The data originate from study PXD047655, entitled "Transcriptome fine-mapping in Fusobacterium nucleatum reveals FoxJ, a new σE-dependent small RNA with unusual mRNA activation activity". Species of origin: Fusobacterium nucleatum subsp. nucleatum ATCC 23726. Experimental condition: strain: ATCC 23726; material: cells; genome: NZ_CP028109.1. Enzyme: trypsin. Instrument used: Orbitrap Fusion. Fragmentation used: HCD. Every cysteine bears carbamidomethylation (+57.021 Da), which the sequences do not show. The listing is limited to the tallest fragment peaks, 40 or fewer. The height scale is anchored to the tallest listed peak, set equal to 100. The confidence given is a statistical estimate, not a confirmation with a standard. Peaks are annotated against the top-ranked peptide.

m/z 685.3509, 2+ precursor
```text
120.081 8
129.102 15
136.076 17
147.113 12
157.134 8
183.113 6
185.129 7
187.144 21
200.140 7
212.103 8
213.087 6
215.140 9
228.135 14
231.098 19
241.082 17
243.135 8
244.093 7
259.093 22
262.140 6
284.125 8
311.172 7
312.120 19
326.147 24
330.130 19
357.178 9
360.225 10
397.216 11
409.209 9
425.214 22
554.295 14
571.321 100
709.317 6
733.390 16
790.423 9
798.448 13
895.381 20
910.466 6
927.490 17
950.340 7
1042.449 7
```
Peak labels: 571.321: y5, 326.147: internal PNN, 425.214: internal PNNV, 259.093: b2, 312.120: b3-H2O, 330.130: b3, 231.098: a2, 241.082: b2-H2O, 927.490: y8, 129.102: y1-H2O, 554.295: y5-NH3, 798.448: y7, 147.113: y1, 360.225: y3, 357.178: internal IEN, 215.140: internal IE-CO, 157.134: internal AI-CO, 243.135: internal IE, 212.103: internal PN, 185.129: internal AI, 244.093: internal EN, 910.466: y8-NH3
Candidate peptides:
#1 EEAIENIPNNVK (50%)
#2 EEALENIPNNVK (50%)
Mass alone cannot separate the I and L versions.
Apparently also in the isolation window: INTFGENGEFDK (2+, m/z 685.82): 228.135: b2, 262.140: y2, 409.209: y3, 709.317: y6, 895.381: y8, 1042.449: y9